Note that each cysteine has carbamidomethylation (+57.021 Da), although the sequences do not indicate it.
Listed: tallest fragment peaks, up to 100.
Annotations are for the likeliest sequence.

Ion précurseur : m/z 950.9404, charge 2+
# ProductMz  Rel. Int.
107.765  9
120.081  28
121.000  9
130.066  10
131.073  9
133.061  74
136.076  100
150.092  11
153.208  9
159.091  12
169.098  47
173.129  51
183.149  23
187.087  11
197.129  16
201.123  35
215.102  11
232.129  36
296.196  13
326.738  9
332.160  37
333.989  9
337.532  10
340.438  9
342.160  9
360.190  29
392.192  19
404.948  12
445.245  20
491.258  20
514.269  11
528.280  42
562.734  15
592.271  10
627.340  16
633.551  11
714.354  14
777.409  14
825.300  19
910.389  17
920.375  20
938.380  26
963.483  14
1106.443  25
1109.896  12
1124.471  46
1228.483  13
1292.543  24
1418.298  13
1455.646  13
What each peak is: {"y1 +N": 133.061, "y2 +V": 232.129, "y7": 777.409, "y8 +W": 963.483, "b8": 825.300, "b9 +I": 938.380, "b10 +W": 1124.471, "b12 +PA": 1292.543, "b13 +Y": 1455.646, "y2-17": 215.102, "b2-18": 187.087, "b9-18": 920.375, "b10-18": 1106.443, "a9": 910.389, "internal PA": 169.098, "internal TV-28": 173.129, "internal TV": 201.123, "internal PAY": 332.160, "internal PAYL": 445.245, "immonium F": 120.081, "immonium Y": 136.076, "immonium W": 159.091}
Proposed peptides:
- FGFGDGEDIWPAYLTVN [90%]
Modifications: none; Molecular formula: C90H121N19O27; Calculated mass: 1899.8679 Da; Precursor error: -0.9 ppm; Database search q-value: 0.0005; Observed mass: 1899.866 Da

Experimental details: Cleavage enzyme: trypsin. Data were collected with HCD fragmentation on Q Exactive HF.